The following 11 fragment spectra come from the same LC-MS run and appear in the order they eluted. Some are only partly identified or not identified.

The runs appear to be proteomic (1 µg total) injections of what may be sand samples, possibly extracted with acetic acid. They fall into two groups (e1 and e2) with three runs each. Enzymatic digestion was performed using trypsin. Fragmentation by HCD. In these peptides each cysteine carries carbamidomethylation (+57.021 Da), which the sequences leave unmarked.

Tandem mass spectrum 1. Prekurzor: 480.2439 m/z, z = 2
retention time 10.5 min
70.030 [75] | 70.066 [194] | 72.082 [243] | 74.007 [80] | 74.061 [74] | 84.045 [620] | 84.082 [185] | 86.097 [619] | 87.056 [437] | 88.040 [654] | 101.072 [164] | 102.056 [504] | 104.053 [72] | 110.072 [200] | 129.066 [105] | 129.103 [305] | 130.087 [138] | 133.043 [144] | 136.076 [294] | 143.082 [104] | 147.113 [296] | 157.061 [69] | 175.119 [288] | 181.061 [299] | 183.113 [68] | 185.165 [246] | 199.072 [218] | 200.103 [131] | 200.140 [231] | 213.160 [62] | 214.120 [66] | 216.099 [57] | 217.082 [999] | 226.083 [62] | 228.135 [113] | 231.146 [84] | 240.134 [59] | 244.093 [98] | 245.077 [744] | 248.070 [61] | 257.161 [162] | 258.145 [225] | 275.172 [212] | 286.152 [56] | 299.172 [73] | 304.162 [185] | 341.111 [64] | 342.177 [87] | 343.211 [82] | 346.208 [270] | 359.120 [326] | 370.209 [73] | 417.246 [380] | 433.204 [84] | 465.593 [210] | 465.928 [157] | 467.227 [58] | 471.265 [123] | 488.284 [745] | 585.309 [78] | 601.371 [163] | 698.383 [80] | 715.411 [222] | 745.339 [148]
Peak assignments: 84.045 immonium E-H2O, 84.082 immonium K-NH3, 86.097 immonium L/I, 87.056 immonium N, 88.040 a1, 101.072 immonium Q, 102.056 immonium E, 129.103 y1-H2O, 130.087 y1-NH3, 143.082 int(AA), 147.113 y1, 200.103 int(AQ), 200.140 int(NI-CO), 214.120 int(AAA), 216.099 int(EN-CO), 217.082 a2, 226.083 int(EN-H2O), 228.135 int(NI), 244.093 int(EN), 245.077 b2, 257.161 y2-H2O, 258.145 y2-NH3, 275.172 y2, 299.172 int(NIA), 341.111 b3-H2O, 342.177 int(AAAQ), 346.208 y3, 359.120 b3, 370.209 int(NIAA), 417.246 y4, 488.284 y5, 601.371 y6, 698.383 y7-NH3, 715.411 y7
Possible sequences:
  DENIAAAQK, probability 99%
PTMs: none

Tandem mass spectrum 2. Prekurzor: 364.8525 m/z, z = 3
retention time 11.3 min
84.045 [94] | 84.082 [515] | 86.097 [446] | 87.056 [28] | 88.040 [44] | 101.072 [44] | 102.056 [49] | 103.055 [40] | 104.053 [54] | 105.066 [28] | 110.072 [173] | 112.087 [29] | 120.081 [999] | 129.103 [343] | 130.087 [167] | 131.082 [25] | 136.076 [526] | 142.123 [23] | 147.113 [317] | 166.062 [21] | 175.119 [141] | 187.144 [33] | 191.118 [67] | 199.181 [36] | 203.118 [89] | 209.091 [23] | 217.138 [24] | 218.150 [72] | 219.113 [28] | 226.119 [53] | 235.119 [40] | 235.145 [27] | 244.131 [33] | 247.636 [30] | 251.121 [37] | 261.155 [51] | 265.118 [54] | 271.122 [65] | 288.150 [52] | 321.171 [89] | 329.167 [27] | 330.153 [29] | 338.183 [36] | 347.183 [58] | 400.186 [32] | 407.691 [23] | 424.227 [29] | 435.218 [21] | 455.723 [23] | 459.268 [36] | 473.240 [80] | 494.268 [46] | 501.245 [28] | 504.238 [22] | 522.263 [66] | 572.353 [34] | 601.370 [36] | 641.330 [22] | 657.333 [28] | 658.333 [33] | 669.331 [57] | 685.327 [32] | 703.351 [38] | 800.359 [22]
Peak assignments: 84.082 immonium K-NH3, 87.056 immonium N, 104.053 immonium M, 110.072 immonium H, 112.087 immonium R-NH3, 120.081 immonium F, 129.103 y1-H2O, 130.087 y1-NH3, 131.082 y2++, 136.076 immonium Y, 147.113 y1, 235.119 int(PH), 244.131 y2-NH3, 251.121 a2, 261.155 y2, 288.150 int(MR), 407.691 b6-H2O++, 435.218 b3, 473.240 y7++, 522.263 int(MRPH), 658.333 y5, 669.331 b5
Possible sequences:
  FMRPHYNK, probability 99%
PTMs: none

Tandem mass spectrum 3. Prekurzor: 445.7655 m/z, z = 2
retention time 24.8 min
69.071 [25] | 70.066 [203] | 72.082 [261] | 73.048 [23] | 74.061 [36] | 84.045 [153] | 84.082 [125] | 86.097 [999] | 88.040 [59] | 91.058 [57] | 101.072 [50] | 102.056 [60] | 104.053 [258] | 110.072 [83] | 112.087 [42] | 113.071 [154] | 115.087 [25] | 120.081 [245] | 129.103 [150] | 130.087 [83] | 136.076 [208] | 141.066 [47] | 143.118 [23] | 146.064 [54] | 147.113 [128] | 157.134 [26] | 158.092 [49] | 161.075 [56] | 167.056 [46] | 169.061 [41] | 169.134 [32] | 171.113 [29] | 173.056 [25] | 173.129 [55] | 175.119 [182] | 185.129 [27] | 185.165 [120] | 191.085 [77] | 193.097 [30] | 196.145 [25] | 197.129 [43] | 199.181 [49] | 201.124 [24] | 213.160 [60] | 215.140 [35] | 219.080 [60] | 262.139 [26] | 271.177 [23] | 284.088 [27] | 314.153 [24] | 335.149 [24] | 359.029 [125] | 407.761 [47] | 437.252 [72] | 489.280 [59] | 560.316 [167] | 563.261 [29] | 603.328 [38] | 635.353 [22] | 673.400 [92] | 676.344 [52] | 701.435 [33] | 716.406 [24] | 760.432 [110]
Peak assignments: -
Possible sequences: no peptide assigned

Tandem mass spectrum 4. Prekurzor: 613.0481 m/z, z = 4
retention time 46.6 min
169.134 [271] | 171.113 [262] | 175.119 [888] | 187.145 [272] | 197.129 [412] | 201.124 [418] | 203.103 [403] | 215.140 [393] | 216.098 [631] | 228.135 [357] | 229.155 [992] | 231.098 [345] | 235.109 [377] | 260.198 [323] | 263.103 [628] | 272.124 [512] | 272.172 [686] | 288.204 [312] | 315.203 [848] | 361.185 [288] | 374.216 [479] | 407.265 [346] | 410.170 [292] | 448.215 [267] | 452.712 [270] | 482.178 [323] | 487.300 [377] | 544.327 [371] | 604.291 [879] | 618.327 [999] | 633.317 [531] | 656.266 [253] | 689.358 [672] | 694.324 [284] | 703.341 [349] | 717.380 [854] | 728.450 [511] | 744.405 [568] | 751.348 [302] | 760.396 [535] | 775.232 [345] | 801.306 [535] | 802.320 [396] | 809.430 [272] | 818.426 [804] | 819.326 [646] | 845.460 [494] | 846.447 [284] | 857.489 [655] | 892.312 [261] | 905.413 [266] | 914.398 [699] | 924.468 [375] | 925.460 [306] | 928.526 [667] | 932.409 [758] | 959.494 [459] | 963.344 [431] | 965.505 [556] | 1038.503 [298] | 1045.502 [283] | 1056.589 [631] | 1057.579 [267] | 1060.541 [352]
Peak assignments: 260.198 y2, 407.265 y3, 410.170 b8++, 544.327 y4, 694.324 y12-NH3++, 744.405 y6, 801.306 b8-H2O, 819.326 b8, 845.460 y7, 914.398 b9-H2O, 932.409 b9, 959.494 y8, 1045.502 b10, 1060.541 y9
Possible sequences:
  YGSGHTESIITENTNTAEHFLK, probability 90%
PTMs: none

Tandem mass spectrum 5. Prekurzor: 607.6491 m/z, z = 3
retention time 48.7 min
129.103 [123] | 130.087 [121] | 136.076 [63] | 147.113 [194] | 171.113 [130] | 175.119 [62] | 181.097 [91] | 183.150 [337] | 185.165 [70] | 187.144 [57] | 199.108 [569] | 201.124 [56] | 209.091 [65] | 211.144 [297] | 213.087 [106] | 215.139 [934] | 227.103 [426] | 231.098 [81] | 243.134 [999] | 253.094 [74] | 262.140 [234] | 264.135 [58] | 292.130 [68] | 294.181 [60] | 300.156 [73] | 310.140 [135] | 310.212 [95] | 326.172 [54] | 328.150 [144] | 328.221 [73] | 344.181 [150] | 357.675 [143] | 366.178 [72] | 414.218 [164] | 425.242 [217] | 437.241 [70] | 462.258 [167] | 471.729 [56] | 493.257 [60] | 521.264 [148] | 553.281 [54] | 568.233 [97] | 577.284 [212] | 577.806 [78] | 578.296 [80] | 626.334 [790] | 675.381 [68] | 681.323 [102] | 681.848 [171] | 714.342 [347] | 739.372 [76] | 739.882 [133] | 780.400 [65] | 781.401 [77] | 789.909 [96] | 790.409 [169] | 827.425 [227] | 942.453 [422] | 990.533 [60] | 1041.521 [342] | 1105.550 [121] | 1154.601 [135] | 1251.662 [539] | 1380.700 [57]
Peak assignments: 129.103 y1-H2O, 130.087 y1-NH3, 147.113 y1, 171.113 int(TP-CO), 181.097 int(TP-H2O), 183.150 int(PL-CO), 199.108 int(TP), 201.124 int(TV), 209.091 int(PE-H2O), 211.144 int(PL), 213.087 int(ET-H2O), 215.139 a2, 227.103 int(PE), 231.098 int(ET), 243.134 b2, 253.094 int(HD), 262.140 y2, 310.140 int(ETP-H2O), 310.212 int(PLV), 326.172 b3-H2O, 328.150 int(ETP), 344.181 b3, 357.675 y6++, 366.178 int(DIH), 414.218 y7++, 425.242 int(PLVD), 437.241 int(PEPL), 462.258 y4, 471.729 y8++, 493.257 y13+++, 521.264 y9++, 577.284 y5, 577.806 y10++, 626.334 y11++, 675.381 int(PLVDIH), 681.848 y12-H2O++, 714.342 y6, 789.909 y14++, 790.409 y14++ 13C, 827.425 y7, 942.453 y8, 1041.521 y9, 1154.601 y10, 1251.662 y11, 1380.700 y12
Possible sequences:
  IETPEPLVDIHDTVDK, probability 99%
PTMs: none

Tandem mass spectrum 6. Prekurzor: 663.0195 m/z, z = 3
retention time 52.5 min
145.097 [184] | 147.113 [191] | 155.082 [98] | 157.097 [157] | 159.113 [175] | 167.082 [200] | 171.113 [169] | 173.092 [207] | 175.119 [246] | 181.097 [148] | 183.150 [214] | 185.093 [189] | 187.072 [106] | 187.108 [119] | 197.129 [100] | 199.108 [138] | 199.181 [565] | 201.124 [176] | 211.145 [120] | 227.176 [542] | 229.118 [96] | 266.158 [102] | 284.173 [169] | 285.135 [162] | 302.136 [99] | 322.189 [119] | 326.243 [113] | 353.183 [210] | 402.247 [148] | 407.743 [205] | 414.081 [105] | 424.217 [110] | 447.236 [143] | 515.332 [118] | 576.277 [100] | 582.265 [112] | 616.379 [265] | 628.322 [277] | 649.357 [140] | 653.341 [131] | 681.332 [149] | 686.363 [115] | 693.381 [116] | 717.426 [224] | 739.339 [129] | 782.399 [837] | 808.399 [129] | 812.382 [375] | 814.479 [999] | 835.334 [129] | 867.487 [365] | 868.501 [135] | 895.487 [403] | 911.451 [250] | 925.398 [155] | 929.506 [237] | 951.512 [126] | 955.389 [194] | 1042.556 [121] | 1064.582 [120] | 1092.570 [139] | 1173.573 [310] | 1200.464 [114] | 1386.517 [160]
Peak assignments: 175.119 y1, 402.247 y3, 407.743 y7++, 515.332 y4, 616.379 y5, 628.322 b6, 717.426 y6, 782.399 b8, 814.479 y7, 867.487 a9, 895.487 b9, 929.506 y8, 1092.570 y9, 1173.573 b11
Possible sequences:
  RPVMSGPGIYDPTTILNR, probability 99%
PTMs: none

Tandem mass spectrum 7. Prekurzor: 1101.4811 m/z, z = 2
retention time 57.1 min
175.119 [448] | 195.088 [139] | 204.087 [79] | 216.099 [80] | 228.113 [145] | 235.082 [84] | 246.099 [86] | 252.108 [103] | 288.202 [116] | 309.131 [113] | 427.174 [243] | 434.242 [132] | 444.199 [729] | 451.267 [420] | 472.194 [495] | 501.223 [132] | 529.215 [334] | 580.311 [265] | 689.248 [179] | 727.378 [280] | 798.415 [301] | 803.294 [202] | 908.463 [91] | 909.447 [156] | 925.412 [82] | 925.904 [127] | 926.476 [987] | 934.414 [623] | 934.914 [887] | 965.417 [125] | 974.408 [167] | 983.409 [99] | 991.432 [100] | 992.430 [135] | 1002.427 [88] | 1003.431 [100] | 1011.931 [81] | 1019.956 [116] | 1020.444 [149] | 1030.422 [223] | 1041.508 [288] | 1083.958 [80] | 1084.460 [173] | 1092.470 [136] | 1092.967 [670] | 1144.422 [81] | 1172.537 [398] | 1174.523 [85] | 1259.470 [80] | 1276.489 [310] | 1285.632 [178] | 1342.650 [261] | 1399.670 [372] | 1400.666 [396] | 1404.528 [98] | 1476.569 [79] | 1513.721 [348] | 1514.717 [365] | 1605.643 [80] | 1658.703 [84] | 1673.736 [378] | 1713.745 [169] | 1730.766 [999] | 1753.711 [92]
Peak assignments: 175.119 y1, 195.088 int(HG), 252.108 int(NH), 288.202 y2, 309.131 int(GNH), 434.242 y3-NH3, 444.199 a4, 451.267 y3, 472.194 b4, 501.223 a5, 529.215 b5, 580.311 y4, 689.248 b6, 727.378 y5, 798.415 y6, 803.294 b7, 908.463 y7-H2O, 909.447 y7-NH3, 925.412 y16-H2O++, 925.904 y16-NH3++, 926.476 y7, 934.414 y16++, 934.914 y16++ 13C, 991.432 y17++, 1002.427 a10, 1003.431 a10 13C, 1019.956 y18++, 1030.422 b10, 1041.508 y8, 1092.470 parent-H2O++, 1092.967 parent-NH3++, 1144.422 b11-NH3, 1172.537 y9, 1259.470 b12-NH3, 1276.489 b12, 1285.632 y10, 1342.650 y11, 1399.670 y12, 1400.666 y12 13C, 1404.528 b13, 1513.721 y13, 1514.717 y13 13C, 1605.643 b15-NH3, 1673.736 y14, 1713.745 y15-NH3, 1730.766 y15
Possible sequences:
  YGNHGCNGGLMDQAFEYIR, probability 99%
PTMs: only the fixed ones

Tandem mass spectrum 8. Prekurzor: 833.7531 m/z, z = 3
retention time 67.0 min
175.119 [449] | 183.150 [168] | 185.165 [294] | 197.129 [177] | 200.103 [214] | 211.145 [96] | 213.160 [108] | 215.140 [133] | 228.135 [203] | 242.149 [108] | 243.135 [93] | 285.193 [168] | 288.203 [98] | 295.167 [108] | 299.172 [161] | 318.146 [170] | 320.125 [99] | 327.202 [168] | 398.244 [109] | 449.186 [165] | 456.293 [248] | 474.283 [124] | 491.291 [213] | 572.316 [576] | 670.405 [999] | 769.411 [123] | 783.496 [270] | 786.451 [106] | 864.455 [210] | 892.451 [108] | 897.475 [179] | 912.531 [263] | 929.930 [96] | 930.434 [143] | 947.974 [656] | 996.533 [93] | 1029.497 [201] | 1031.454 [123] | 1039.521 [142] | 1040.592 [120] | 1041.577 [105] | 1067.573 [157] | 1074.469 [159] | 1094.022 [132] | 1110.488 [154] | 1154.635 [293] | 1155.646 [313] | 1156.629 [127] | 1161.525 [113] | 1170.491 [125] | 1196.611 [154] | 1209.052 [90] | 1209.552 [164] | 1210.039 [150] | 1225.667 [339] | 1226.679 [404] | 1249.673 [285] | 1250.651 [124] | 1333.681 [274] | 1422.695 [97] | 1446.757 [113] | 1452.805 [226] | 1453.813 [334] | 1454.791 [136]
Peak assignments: 175.119 y1, 200.103 b3, 242.149 int(AGI), 299.172 int(AVQ), 318.146 int(YPG), 449.186 int(PGYM), 769.411 y6, 897.475 y7, 947.974 y16++, 996.533 y8, 1029.497 y17++, 1067.573 y9, 1094.022 y18++, 1196.611 y10, 1333.681 y11, 1446.757 y12
Possible sequences:
  AAGIEYPGYMIHEAVQWSAIHR, probability 90%
PTMs: none

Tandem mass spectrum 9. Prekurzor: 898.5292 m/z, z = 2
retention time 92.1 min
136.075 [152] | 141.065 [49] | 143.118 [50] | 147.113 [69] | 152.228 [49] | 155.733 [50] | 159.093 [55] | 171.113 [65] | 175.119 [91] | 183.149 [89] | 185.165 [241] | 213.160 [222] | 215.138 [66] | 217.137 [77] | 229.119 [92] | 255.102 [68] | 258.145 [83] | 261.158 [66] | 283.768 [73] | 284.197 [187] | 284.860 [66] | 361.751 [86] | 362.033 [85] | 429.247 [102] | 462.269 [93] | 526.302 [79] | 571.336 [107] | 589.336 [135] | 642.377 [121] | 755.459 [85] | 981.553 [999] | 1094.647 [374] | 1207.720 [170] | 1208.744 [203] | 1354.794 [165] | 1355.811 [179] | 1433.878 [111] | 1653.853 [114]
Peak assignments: 159.093 immonium W, 175.119 y1, 185.165 a2, 213.160 b2, 261.158 int(FI), 284.197 b3, 571.336 y4, 589.336 b6, 642.377 y5, 755.459 y6, 981.553 y8, 1094.647 y9, 1207.720 y10, 1354.794 y11
Possible sequences:
  VIAASFILPELAPLWR, probability 99%
PTMs: none

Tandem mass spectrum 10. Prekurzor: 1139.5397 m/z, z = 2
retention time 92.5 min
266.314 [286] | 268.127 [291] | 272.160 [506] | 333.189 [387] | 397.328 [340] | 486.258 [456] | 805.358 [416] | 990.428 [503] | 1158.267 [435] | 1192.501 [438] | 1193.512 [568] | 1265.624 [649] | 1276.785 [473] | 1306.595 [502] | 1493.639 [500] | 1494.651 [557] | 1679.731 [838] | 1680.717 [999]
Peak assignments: 272.160 b3, 333.189 y3, 486.258 b5, 805.358 y8, 990.428 y10, 1192.501 y12, 1193.512 y12 13C, 1493.639 y15, 1494.651 y15 13C, 1679.731 y16
Possible sequences:
  SAIVDIWGMLMANAGGNEDGTR, probability 90%
PTMs: none

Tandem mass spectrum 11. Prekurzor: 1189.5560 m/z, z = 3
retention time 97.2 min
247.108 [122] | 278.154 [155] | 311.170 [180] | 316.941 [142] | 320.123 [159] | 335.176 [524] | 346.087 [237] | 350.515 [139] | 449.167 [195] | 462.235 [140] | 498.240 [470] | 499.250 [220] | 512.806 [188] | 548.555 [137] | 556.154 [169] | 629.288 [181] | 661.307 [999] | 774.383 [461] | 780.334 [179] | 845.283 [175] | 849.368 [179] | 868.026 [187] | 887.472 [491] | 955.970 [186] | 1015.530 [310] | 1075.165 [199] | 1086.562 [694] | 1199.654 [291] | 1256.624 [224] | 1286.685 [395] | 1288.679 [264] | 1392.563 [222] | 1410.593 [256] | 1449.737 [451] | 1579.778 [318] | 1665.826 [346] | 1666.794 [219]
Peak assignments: 278.154 y2, 335.176 y3, 346.087 int(DDD), 498.240 y4, 661.307 y5, 774.383 y6, 849.368 b8-H2O, 887.472 y7, 1015.530 y8, 1086.562 y9, 1199.654 y10, 1286.685 y11, 1410.593 b13, 1449.737 y12, 1665.826 y14
Possible sequences:
  EALSTYDSVDDDVLQSYSEYSLAQLIYYGMK, probability 90%
PTMs: none